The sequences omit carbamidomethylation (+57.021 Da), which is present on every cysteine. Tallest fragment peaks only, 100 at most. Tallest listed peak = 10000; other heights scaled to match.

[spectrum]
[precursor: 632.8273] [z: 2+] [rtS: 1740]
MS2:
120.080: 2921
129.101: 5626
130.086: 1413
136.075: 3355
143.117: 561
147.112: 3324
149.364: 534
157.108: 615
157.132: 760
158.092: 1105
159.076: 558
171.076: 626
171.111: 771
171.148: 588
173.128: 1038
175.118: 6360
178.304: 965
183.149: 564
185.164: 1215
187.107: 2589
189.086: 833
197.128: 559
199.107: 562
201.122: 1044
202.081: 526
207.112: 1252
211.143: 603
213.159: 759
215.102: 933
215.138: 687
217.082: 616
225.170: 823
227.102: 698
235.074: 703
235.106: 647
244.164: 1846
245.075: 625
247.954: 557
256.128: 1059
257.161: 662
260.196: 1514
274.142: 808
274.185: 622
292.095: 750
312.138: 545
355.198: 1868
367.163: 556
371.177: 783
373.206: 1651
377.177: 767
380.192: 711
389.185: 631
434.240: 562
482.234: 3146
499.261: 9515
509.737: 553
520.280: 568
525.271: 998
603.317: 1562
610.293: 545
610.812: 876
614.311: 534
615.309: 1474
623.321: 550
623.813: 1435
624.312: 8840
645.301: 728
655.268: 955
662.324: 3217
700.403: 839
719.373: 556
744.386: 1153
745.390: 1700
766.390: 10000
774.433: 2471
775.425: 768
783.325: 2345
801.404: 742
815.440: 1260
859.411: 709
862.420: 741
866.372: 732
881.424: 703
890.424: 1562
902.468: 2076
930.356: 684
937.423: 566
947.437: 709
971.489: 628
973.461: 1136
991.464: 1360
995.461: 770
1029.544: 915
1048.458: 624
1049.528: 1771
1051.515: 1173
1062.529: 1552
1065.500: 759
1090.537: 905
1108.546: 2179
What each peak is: [(175.118, "y1 +R"), (274.185, "y2 +V"), (766.390, "y6"), (881.424, "y7 +D"), (995.461, "y8 +N"), (1108.546, "y9 +L"), (499.261, "b4"), (890.424, "b7 +FPM(ox)"), (991.464, "b8 +T"), (1090.537, "b9 +V"), (157.108, "y1-18"), (158.092, "y1-17"), (257.161, "y2-17"), (482.234, "b4-17"), (973.461, "b8-18"), (862.420, "a7"), (623.813, "precursor-18^2"), (624.312, "precursor-17^2"), (120.080, "immonium F")]
Peptide candidates: {"RLNDFPM(ox)TVR": "almost certain"}
Mods: oxidation on M7; Chemical formula: C54H89N17O16S; Calculated monoisotopic mass: 1263.6394 Da; Error: +0.5 ppm; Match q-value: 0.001; Neutral mass: 1263.640 Da; Residues whose order the peaks leave open: F5-M7

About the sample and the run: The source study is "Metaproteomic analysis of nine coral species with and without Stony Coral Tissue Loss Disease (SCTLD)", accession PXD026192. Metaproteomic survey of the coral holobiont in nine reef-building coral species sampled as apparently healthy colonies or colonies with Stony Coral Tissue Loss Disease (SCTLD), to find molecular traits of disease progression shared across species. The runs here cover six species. Sample conditions: organism: Dichocoenia stokesii; material: coral nubbin (tissue with skeleton). The enzyme used for digestion was trypsin. Tandem mass spectra were obtained on Orbitrap Fusion Lumos.